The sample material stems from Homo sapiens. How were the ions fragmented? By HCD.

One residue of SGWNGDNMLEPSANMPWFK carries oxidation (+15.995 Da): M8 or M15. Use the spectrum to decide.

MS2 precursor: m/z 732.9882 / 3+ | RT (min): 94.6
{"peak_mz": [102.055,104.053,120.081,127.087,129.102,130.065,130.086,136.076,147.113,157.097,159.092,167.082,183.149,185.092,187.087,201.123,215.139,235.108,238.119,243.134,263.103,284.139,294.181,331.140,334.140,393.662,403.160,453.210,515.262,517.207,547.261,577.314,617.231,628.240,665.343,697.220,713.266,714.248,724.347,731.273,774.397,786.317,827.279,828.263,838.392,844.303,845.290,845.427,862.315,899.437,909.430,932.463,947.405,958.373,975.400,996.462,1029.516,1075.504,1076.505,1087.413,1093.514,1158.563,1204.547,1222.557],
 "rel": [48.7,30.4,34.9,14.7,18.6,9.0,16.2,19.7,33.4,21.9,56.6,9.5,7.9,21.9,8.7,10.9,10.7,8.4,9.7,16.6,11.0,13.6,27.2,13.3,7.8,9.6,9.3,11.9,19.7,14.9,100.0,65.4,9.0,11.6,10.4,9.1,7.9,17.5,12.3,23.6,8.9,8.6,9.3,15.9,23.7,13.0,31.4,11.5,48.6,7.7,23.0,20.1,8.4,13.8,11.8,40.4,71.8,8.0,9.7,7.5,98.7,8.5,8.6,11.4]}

With the modification at M15, the peptide reads SGWNGDNMLEPSANM(ox)PWFK. Looking at y9++ at 547.261, b8 at 862.315 and y9 at 1093.514, the match is with M15, not with M8.

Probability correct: 0.99
Marked peaks: y1 +K at 147.113, y2 +F at 294.181, y4 +PW at 577.314, y5 +M(ox) at 724.347, y6 +N at 838.392, y7 +A at 909.430, y8 +S at 996.462, y9 +P at 1093.514, y9++ at 547.261, y10 +E at 1222.557, b3 +SGW at 331.140, b6 +NGD at 617.231, b7 +N at 731.273, b8 +M at 862.315, b9 +L at 975.400, y1-H2O at 129.102, y1-NH3 at 130.086, y6-CH4SO at 774.397, y7-CH4SO at 845.427, y8-CH4SO at 932.463, y9-CH4SO at 1029.516, y9-H2O at 1075.504, y9-CH4SO++ at 515.262, y10-CH4SO at 1158.563, y10-H2O at 1204.547, b7-H2O at 713.266, b7-NH3 at 714.248, b8-H2O at 844.303, b8-NH3 at 845.290, b9-NH3 at 958.373, b10-NH3 at 1087.413, a9 at 947.405, internal PS-CO at 157.097, internal PS-H2O at 167.082, internal PS at 185.092, internal LE-CO at 215.139, internal LE at 243.134, internal PW at 284.139, internal PSANM(ox) at 517.207, imm E at 102.055, imm M at 104.053, imm F at 120.081, imm W at 159.092, y9-H2O iso1 at 1076.505